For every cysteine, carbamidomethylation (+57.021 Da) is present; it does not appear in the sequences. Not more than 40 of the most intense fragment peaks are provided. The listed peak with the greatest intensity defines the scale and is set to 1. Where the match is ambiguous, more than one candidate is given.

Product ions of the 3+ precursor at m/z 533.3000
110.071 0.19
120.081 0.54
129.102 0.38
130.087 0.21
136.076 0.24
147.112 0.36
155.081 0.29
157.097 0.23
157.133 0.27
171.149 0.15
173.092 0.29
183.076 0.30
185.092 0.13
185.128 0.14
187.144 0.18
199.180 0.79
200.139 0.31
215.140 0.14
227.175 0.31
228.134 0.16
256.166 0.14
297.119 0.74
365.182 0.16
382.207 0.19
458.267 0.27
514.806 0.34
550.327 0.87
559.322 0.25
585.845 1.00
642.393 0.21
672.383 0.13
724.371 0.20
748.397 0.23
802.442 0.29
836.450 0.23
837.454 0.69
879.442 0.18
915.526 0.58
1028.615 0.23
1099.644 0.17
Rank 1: EANLAAIIERLQEK
Certainty: very strong, 99%
PTMs: none; Mass error: -3.3 ppm; Precursor neutral mass: 1596.878 Da
Annotation:
mz,ion
585.845,y10++
550.327,y9++
199.180,internal II-CO
297.119,b3-H2O
915.526,y7
129.102,y1-H2O
147.112,y1
514.806,y8++
200.139,internal NL-CO
227.175,internal II
183.076,b2-H2O
173.092,a2
802.442,y6
157.133,internal LA-CO
458.267,y7++
1028.615,y8
130.087,y1-NH3
642.393,y11++
1099.644,y9
228.134,internal NL
256.166,internal LAA
185.128,internal LA

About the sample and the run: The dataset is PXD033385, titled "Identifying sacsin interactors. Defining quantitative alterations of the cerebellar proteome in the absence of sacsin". Species listed for the study: Homo sapiens and Mus musculus. Digestion: trypsin. Note that fragmentation was by HCD.